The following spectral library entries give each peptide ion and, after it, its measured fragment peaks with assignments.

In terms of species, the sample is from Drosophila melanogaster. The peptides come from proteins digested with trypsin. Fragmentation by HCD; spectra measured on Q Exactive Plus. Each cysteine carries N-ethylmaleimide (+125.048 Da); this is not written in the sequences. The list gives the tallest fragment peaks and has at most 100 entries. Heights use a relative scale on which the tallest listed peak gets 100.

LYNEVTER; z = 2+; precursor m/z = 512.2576
* x=86.097 relInt=100.0 annotation=immonium L/I
* x=747.363 relInt=87.5 annotation=y6
* x=249.160 relInt=80.4 annotation=a2
* x=136.076 relInt=55.3 annotation=immonium Y
* x=129.102 relInt=36.9
* x=84.082 relInt=18.9
* x=277.154 relInt=18.2 annotation=b2
* x=910.426 relInt=17.8 annotation=y7
* x=175.119 relInt=15.1 annotation=y1
* x=504.278 relInt=14.9 annotation=y4
* x=633.319 relInt=14.9 annotation=y5
* x=508.280 relInt=12.0
* x=405.210 relInt=11.7 annotation=y3
* x=157.134 relInt=9.5
* x=72.082 relInt=9.3 annotation=immonium V
* x=583.284 relInt=7.7
* x=147.113 relInt=7.6
* x=97.169 relInt=7.4
* x=87.056 relInt=7.3 annotation=immonium N
* x=244.093 relInt=5.9 annotation=internal-NE
* x=551.795 relInt=5.7
* x=839.398 relInt=5.7
* x=110.072 relInt=5.6
* x=120.081 relInt=5.3
* x=102.056 relInt=5.3 annotation=immonium E
* x=186.124 relInt=5.2
* x=84.045 relInt=5.2 annotation=immonium E-18
* x=278.113 relInt=4.8 annotation=internal-YN
* x=654.321 relInt=4.6
* x=74.061 relInt=4.4 annotation=immonium T
* x=391.197 relInt=4.2 annotation=b3
* x=183.149 relInt=4.2
* x=893.402 relInt=4.2 annotation=y7-17
* x=815.463 relInt=4.1
* x=159.092 relInt=4.1
* x=374.218 relInt=4.1
* x=112.087 relInt=4.1 annotation=immonium R-17
* x=83.040 relInt=4.0
* x=730.335 relInt=3.9 annotation=y6-17
* x=480.275 relInt=3.8
* x=614.390 relInt=3.7
* x=185.129 relInt=3.7
* x=158.093 relInt=3.7 annotation=y1-17
* x=173.129 relInt=3.5
* x=88.040 relInt=3.3
* x=493.625 relInt=3.3
* x=211.144 relInt=3.2
* x=240.136 relInt=3.2
* x=389.222 relInt=3.0
* x=725.359 relInt=3.0
* x=265.119 relInt=3.0
* x=215.139 relInt=2.9
* x=333.707 relInt=2.9
* x=112.112 relInt=2.8
* x=225.134 relInt=2.8
* x=744.018 relInt=2.8
* x=847.090 relInt=2.8
* x=702.412 relInt=2.8
* x=364.680 relInt=2.8
* x=299.172 relInt=2.7
* x=288.203 relInt=2.7
* x=456.760 relInt=2.7
* x=459.755 relInt=2.7
* x=130.086 relInt=2.6
* x=171.112 relInt=2.6
* x=461.203 relInt=2.6
* x=758.329 relInt=2.5
* x=216.099 relInt=2.5 annotation=internal-NE-28
* x=272.172 relInt=2.4
* x=217.082 relInt=2.4
* x=173.093 relInt=2.4
* x=186.088 relInt=2.4
* x=546.214 relInt=2.3
* x=394.125 relInt=2.3
* x=722.383 relInt=2.3
* x=169.097 relInt=2.2
* x=416.487 relInt=2.2
* x=86.061 relInt=2.2
* x=71.086 relInt=2.2
* x=351.708 relInt=2.2
* x=403.859 relInt=2.2
* x=673.324 relInt=2.1
* x=97.172 relInt=2.1
* x=115.087 relInt=2.1
* x=493.975 relInt=2.1
* x=209.129 relInt=2.1
* x=411.508 relInt=2.1
* x=83.038 relInt=2.0
* x=362.981 relInt=2.0
* x=96.899 relInt=1.9
* x=247.128 relInt=1.9
* x=228.134 relInt=1.9
* x=101.108 relInt=1.9
* x=77.648 relInt=1.9
* x=216.857 relInt=1.9
* x=186.097 relInt=1.9
* x=81.818 relInt=1.9
* x=89.545 relInt=1.8
* x=143.118 relInt=1.8
* x=147.118 relInt=1.8
Reliability: 0.99

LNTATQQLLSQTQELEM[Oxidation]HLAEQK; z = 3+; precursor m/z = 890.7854
* x=272.172 relInt=100.0
* x=1155.592 relInt=92.8
* x=892.436 relInt=88.9 annotation=y15-17^2+
* x=187.144 relInt=87.7
* x=1136.068 relInt=78.0 annotation=y19^2+
* x=215.139 relInt=74.7
* x=228.135 relInt=67.9 annotation=b2
* x=1077.539 relInt=54.2
* x=844.401 relInt=52.2 annotation=y14^2+
* x=957.486 relInt=50.5 annotation=y16^2+
* x=1021.514 relInt=50.3 annotation=y17^2+
* x=900.945 relInt=45.6 annotation=y15^2+
* x=329.182 relInt=44.3 annotation=b3
* x=1001.489 relInt=41.2
* x=1034.521 relInt=37.8
* x=242.150 relInt=35.0 annotation=internal-QL
* x=1222.111 relInt=34.8 annotation=y21^2+
* x=311.171 relInt=33.7 annotation=b3-18
* x=475.252 relInt=32.5 annotation=y4
* x=1171.586 relInt=31.8 annotation=y20^2+
* x=1687.797 relInt=30.7 annotation=y14
* x=1085.543 relInt=30.7 annotation=y18^2+
* x=1013.003 relInt=30.6 annotation=y17-17^2+
* x=1077.027 relInt=28.2 annotation=y18-17^2+
* x=1507.753 relInt=27.4
* x=883.431 relInt=26.0
* x=836.678 relInt=25.5
* x=382.209 relInt=25.4 annotation=b4-18
* x=216.098 relInt=24.3 annotation=internal-NT
* x=1071.537 relInt=23.2
* x=1254.650 relInt=22.7
* x=1077.204 relInt=22.5
* x=230.114 relInt=22.0 annotation=internal-TQ
* x=1472.702 relInt=21.9 annotation=y12
* x=880.965 relInt=21.5
* x=1114.558 relInt=21.5 annotation=y9
* x=884.781 relInt=21.2 annotation=precursor-18^3+
* x=836.429 relInt=20.9
* x=275.172 relInt=20.2 annotation=y2
* x=644.327 relInt=18.0
* x=1050.543 relInt=17.1
* x=737.357 relInt=17.1 annotation=y12^2+ isotope
* x=1243.602 relInt=16.8 annotation=y10
* x=879.109 relInt=16.0
* x=211.108 relInt=15.9 annotation=b2-17
* x=725.393 relInt=15.8 annotation=y6
* x=870.472 relInt=15.6 annotation=b8
* x=258.145 relInt=15.5 annotation=y2-17
* x=1284.606 relInt=15.4
* x=588.338 relInt=15.4 annotation=y5
* x=872.434 relInt=15.3 annotation=y7
* x=809.073 relInt=15.1
* x=1076.541 relInt=14.8 annotation=y18-18^2+
* x=853.444 relInt=14.5 annotation=b8-17
* x=980.502 relInt=14.5
* x=736.855 relInt=14.4 annotation=y12^2+
* x=483.257 relInt=14.0 annotation=b5-18
* x=1060.524 relInt=13.8
* x=874.471 relInt=13.7
* x=507.268 relInt=13.6
* x=200.140 relInt=13.5 annotation=a2
* x=509.202 relInt=13.3
* x=1104.068 relInt=13.2 annotation=y19-64^2+
* x=1190.603 relInt=13.1
* x=1800.880 relInt=12.8 annotation=y15
* x=937.483 relInt=12.7
* x=1093.573 relInt=12.7
* x=1127.564 relInt=12.3 annotation=y19-17^2+
* x=804.149 relInt=12.3
* x=328.223 relInt=11.8
* x=386.204 relInt=11.7 annotation=y3-18
* x=1058.544 relInt=11.5
* x=379.210 relInt=11.1
* x=991.489 relInt=11.0
* x=1623.780 relInt=11.0
* x=869.961 relInt=10.9
* x=456.282 relInt=10.8
* x=1413.637 relInt=10.8
* x=812.400 relInt=10.7 annotation=y14-64^2+
* x=283.143 relInt=10.6
* x=578.301 relInt=10.6
* x=471.257 relInt=10.5 annotation=internal-TQQL
* x=1371.654 relInt=10.5 annotation=y11
* x=1013.181 relInt=10.5
* x=400.219 relInt=10.4 annotation=b4
* x=404.214 relInt=10.4 annotation=y3
* x=1249.553 relInt=10.2
* x=1045.538 relInt=10.1
* x=1163.072 relInt=10.0 annotation=y20-17^2+
* x=839.766 relInt=10.0
* x=1029.520 relInt=9.9
* x=909.958 relInt=9.9
* x=413.204 relInt=9.8
* x=1044.531 relInt=9.8
* x=358.173 relInt=9.6 annotation=internal-TQQ
* x=240.134 relInt=9.6
* x=426.166 relInt=9.5
* x=1188.610 relInt=9.5
* x=925.484 relInt=9.4 annotation=y16-64^2+
* x=1187.600 relInt=9.3
Reliability: 0.99

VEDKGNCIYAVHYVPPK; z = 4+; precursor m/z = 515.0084
* x=767.393 relInt=100.0
* x=711.404 relInt=96.9
* x=233.165 relInt=80.9
* x=774.446 relInt=70.6
* x=547.321 relInt=56.4
* x=341.218 relInt=49.1 annotation=y3
* x=199.181 relInt=44.6
* x=474.606 relInt=38.4
* x=914.460 relInt=35.9
* x=175.119 relInt=31.5
* x=369.177 relInt=30.8
* x=255.134 relInt=29.5
* x=244.166 relInt=27.9 annotation=y2
* x=227.139 relInt=27.5 annotation=y2-17
* x=545.299 relInt=24.5
* x=597.348 relInt=23.8
* x=227.175 relInt=23.4
* x=171.149 relInt=20.3
* x=261.160 relInt=19.8
* x=446.273 relInt=19.6
* x=376.219 relInt=19.5
* x=652.368 relInt=19.2
* x=213.087 relInt=19.1
* x=147.113 relInt=18.8 annotation=y1
* x=201.124 relInt=16.8 annotation=a2
* x=383.215 relInt=16.7
* x=351.165 relInt=16.7
* x=647.315 relInt=14.4
* x=817.442 relInt=14.4
* x=741.422 relInt=14.4
* x=199.144 relInt=14.2
* x=702.401 relInt=13.9
* x=710.431 relInt=13.7
* x=662.878 relInt=13.5
* x=442.253 relInt=13.3
* x=733.368 relInt=12.3
* x=496.300 relInt=11.9
* x=602.387 relInt=11.4
* x=489.303 relInt=11.2
* x=468.602 relInt=10.9
* x=537.293 relInt=10.6 annotation=y9^2+
* x=312.156 relInt=10.3
* x=185.092 relInt=9.9
* x=370.708 relInt=9.7 annotation=y6^2+
* x=376.187 relInt=9.5
* x=653.321 relInt=9.5 annotation=y16^3+
* x=701.456 relInt=9.2
* x=714.291 relInt=9.1
* x=889.476 relInt=8.9
* x=183.150 relInt=8.9
* x=717.426 relInt=8.9
* x=279.098 relInt=8.6
* x=185.165 relInt=8.5
* x=235.108 relInt=8.4
* x=215.139 relInt=8.3
* x=834.391 relInt=8.3
* x=571.966 relInt=7.8 annotation=y14^3+
* x=517.310 relInt=7.8
* x=226.119 relInt=7.7
* x=614.352 relInt=7.5
* x=509.267 relInt=7.3
* x=229.118 relInt=7.2 annotation=b2
* x=275.171 relInt=7.2
* x=610.307 relInt=7.2 annotation=y15^3+
* x=871.363 relInt=7.2 annotation=b7
* x=143.118 relInt=7.1
* x=201.069 relInt=7.0
* x=251.150 relInt=6.8
* x=198.087 relInt=6.8
* x=809.370 relInt=6.7 annotation=b13^2+
* x=768.923 relInt=6.7
* x=1073.580 relInt=6.6 annotation=y9
* x=440.286 relInt=6.6 annotation=y4
* x=326.244 relInt=6.6
* x=226.155 relInt=6.5 annotation=y2-18
* x=827.372 relInt=6.5
* x=603.349 relInt=6.4 annotation=y5
* x=740.408 relInt=6.4 annotation=y6
* x=170.060 relInt=6.3
* x=759.838 relInt=6.3
* x=211.144 relInt=6.2
* x=833.386 relInt=6.2
* x=436.255 relInt=6.0
* x=839.478 relInt=6.0 annotation=y7
* x=375.199 relInt=6.0
* x=670.382 relInt=5.9
* x=187.144 relInt=5.8
* x=248.654 relInt=5.7
* x=629.315 relInt=5.7
* x=678.303 relInt=5.7
* x=818.458 relInt=5.6
* x=213.160 relInt=5.4
* x=772.301 relInt=5.4
* x=207.113 relInt=5.4
* x=561.278 relInt=5.4
* x=323.172 relInt=5.3
* x=380.175 relInt=5.3
* x=1218.554 relInt=5.3 annotation=b10
* x=695.816 relInt=5.2
* x=606.299 relInt=5.2
Reliability: 0.99